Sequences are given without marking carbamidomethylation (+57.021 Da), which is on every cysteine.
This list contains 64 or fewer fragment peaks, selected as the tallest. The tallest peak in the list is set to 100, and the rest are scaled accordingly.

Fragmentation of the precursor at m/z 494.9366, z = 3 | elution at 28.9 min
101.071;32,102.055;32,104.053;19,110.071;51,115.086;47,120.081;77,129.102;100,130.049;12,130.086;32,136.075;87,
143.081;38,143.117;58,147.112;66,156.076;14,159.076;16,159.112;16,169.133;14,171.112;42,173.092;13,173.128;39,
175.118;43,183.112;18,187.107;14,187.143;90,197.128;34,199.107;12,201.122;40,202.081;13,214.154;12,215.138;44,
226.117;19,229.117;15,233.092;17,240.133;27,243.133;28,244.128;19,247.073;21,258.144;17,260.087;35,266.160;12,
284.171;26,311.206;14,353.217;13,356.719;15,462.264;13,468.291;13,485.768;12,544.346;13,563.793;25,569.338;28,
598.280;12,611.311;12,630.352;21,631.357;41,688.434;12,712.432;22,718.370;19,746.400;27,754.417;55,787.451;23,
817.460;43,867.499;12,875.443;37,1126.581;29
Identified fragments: y1 +K at 147.11; y2 +H at 284.17; y4 +AL at 468.29; y5 +T at 569.34; y7 +GQ at 754.42; y8 +L at 867.50; y11 +SGD at 1126.58; y11++ at 563.79; b2 +AA at 143.08; b3 +T at 244.13; y1-H2O at 129.10; y1-NH3 at 130.09; y2-H2O at 266.16; b3-H2O at 226.12; b7-H2O at 598.28; a2 at 115.09; int(ISG-H2O) at 240.13; int(ISG) at 258.14; int(SGD) at 260.09; immonium Q at 101.07; immonium H at 110.07
Shortlist:
1. AATISGDLGQTALHK | 99%
Formula: C63H107N19O22
Matched intensity: 37%
Bonds covered: 9 of 14
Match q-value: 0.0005
Neutral mass: 1481.788 Da
Specificity: one end was not made by the enzyme
Order not shown by the fragments: S5-D7, G9-Q10, A12-L13

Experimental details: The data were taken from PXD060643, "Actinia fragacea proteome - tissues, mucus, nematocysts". Species: Actinia fragacea. Sample conditions: extract: SDT buffer protein extract, trypsin digest. Proteins were subjected to digestion with trypsin. Instrument of acquisition: Q Exactive HF.